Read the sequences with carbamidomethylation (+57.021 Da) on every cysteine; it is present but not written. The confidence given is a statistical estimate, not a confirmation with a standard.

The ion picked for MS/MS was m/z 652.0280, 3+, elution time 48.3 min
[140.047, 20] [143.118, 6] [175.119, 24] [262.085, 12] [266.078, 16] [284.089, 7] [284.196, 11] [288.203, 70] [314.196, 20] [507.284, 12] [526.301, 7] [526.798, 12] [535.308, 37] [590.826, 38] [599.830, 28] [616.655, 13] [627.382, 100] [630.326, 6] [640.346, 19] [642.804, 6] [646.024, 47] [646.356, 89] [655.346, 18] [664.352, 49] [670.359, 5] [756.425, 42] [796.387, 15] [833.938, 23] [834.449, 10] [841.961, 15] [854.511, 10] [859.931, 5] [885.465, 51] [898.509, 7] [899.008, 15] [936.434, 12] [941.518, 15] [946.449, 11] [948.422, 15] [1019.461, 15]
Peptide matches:
- GTLKRPSSNKEEPIEIR (confidence 99%)
Mods: none
Elemental formula: C83H144N26O28
Theoretical neutral mass: 1953.0643 Da
Matched intensity: 76%
Backbone bonds with an ion: 8 of 16
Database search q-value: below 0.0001
Protein's organism: Nematostella vectensis
Neutral mass: 1953.062 Da
Assignments: 175.119 y1; 288.203 y2; 314.196 y5++; 507.284 y8++; 526.301 b10-H2O++; 526.798 b10-NH3++; 535.308 b10++; 590.826 b11-H2O++; 599.830 b11++; 627.382 y5; 646.024 precursor-H2O+++; 646.356 precursor-NH3+++; 655.346 b12-H2O++; 664.352 b12++; 756.425 y6; 833.938 b15++; 841.961 y14++; 885.465 y7; 898.509 y15++; 941.518 b9

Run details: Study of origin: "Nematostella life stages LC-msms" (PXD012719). Taxonomy: Nematostella vectensis. Digestion enzyme: trypsin. MS2 spectra: HCD, acquired on Q Exactive.